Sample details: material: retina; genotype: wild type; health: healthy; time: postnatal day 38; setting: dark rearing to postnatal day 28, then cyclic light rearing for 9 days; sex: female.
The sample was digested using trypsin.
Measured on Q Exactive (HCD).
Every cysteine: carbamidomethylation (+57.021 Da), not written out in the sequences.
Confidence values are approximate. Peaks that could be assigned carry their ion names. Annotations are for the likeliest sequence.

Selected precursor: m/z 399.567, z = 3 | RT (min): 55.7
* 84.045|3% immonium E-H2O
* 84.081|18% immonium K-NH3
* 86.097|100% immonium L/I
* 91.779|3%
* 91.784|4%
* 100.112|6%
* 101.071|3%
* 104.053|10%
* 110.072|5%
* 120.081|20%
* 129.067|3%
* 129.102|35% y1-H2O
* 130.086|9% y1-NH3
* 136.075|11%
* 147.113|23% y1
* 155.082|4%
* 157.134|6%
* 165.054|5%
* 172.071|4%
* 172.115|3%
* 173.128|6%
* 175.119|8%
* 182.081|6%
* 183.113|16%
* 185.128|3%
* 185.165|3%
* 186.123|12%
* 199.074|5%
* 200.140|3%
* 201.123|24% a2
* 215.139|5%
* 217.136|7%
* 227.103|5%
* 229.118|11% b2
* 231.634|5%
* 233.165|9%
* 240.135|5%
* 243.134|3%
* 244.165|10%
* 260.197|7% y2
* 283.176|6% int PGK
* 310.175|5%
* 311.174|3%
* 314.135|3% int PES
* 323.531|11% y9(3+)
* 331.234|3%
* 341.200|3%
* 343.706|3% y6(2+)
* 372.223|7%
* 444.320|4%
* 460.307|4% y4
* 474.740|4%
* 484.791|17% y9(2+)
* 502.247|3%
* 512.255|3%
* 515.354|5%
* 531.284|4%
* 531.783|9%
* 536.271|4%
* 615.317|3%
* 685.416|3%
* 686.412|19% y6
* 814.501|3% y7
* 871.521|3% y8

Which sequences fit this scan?
LDPGKPESILK, probability 99%